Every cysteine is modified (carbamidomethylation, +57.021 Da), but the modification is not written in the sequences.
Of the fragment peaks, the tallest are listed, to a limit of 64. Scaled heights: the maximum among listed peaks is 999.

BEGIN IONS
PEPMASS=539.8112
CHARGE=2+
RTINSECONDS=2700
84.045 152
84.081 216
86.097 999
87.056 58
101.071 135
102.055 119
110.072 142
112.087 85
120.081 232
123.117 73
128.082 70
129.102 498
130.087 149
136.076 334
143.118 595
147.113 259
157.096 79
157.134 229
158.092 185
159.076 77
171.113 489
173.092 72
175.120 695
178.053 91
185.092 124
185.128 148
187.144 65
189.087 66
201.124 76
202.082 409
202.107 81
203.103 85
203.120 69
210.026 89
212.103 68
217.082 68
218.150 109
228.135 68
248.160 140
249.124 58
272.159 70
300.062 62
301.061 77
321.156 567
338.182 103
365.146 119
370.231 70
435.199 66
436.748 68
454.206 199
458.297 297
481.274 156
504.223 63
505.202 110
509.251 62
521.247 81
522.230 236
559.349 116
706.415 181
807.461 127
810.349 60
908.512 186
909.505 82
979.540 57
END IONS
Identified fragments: 147.113 y1+ +K | 248.160 y2+ +T | 458.297 y4+ +PI | 559.349 y5+ +T | 706.415 y6+ +F | 807.461 y7+ +T | 908.512 y8+ +T | 979.540 y9+ +A | 171.113 b2+ +VA | 272.159 b3+ +T | 129.102 y1-H2O+ | 130.087 y1-NH3+ | 481.274 y9-H2O++ | 143.118 a2+ | 84.081 imm. K-NH3 | 86.097 imm. L/I | 120.081 imm. F
Likeliest peptide: VATTFTPITK (firm, 99%)
Monoisotopic mass: 1077.6070 Da; Share of listed intensity explained: 43%; Bond coverage: 8 of 9; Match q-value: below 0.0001; Measured neutral mass: 1077.608 Da; Order taken from the database: P7-I8

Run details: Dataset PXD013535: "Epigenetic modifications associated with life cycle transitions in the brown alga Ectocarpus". organism=Ectocarpus siliculosus. Protease used: trypsin. Spectra were recorded on Q Exactive HF-X using HCD fragmentation.